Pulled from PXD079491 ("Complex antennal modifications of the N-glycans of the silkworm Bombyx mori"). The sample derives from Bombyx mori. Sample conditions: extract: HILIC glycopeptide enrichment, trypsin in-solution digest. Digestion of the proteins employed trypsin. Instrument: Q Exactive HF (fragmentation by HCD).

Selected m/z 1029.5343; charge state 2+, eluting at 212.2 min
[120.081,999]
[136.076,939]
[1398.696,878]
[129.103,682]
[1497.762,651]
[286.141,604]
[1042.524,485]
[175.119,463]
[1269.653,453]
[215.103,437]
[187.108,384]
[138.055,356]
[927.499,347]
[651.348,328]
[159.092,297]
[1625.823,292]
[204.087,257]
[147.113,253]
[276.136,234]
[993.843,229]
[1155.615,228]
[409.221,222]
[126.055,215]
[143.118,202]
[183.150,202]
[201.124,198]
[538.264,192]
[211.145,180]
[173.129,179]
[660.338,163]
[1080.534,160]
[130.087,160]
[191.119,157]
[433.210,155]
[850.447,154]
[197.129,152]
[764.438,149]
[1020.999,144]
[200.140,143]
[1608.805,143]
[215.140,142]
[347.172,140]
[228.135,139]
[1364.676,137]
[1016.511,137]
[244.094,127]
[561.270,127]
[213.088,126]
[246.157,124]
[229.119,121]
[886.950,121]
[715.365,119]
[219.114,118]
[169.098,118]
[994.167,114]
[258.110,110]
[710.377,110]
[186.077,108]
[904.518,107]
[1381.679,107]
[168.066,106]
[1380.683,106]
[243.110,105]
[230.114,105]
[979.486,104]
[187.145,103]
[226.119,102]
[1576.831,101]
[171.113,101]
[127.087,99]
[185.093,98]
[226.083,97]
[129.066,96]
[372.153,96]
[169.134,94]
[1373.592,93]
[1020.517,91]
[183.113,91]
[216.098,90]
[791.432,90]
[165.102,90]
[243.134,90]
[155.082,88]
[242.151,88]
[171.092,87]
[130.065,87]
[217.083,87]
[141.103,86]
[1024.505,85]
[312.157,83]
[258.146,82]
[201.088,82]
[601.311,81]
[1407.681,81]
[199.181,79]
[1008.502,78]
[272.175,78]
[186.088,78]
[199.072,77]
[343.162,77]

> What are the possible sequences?
DVAFQVENLDYILEYAR
Confidence: 99%

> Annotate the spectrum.
120.081	imm(F)
136.076	imm(Y)
1398.696	y11
1497.762	y12
286.141	b3
1042.524	y8
175.119	y1
1269.653	y10
215.103	b2
187.108	a2
927.499	y7
651.348	y5
1625.823	y13
276.136	int FQ
1155.615	y9
409.221	y3
143.118	int VA-CO
201.124	int VE-CO
538.264	y4
660.338	b6
191.119	int AF-CO
433.210	b4
764.438	y6
1020.999	precursor-NH3 2+
200.140	int QV-CO
1608.805	y13-NH3
215.140	int LE-CO
347.172	int AFQ
228.135	int QV
1016.511	b9
244.094	int EN
561.270	b5
246.157	y2
229.119	int VE
886.950	y14 2+
219.114	int AF
1381.679	y11-NH3
1380.683	y11-H2O
171.113	int VA
226.083	int EN-H2O
1020.517	precursor-H2O 2+
216.098	int EN-CO
243.134	int LE
1024.505	y8-H2O
258.146	a3
1407.681	b12
343.162	int VEN